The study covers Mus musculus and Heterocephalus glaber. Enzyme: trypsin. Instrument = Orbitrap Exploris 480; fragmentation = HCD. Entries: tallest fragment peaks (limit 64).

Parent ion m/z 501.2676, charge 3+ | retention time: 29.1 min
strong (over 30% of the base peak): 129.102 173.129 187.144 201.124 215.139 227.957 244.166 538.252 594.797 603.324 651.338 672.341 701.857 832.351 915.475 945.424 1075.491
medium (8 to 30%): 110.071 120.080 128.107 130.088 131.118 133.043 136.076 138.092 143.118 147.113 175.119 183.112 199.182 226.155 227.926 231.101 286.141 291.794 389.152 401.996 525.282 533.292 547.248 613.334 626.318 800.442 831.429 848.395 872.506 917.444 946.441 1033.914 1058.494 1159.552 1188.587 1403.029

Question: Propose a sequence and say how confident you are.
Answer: VTILC[Carbamidomethyl]DKFSGHPK - 99%

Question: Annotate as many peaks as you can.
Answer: 147.113 y1, 244.166 y2, 525.282 y5, 672.341 y6, 800.442 y7, 915.475 y8, 1075.491 y9, 538.252 y9²⁺, 1188.587 y10, 594.797 y10²⁺, 651.338 y11²⁺, 701.857 y12²⁺, 201.124 b2, 129.102 y1-H2O, 130.088 y1-NH3, 226.155 y2-H2O, 183.112 b2-H2O, 173.129 a2, 187.144 internal TI-CO, 215.139 internal TI, 389.152 internal LC[Carbamidomethyl]D, 110.071 imm(H), 120.080 imm(F), 133.043 imm(C(cam))

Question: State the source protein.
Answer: Polyadenylate-binding protein 2 (Pabpn1, Q8CCS6, Mus musculus), residues 197 to 209; number of other genes with the same peptide: 7.

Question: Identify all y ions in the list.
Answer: y1, y2, y5, y6, y7, y8, y9, y10, y11 and y12.

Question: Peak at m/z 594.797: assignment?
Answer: It is y10²⁺ at m/z 594.797: the last 10 residues (LCDKFSGHPK), charge 2+.

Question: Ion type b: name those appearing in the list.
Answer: b2.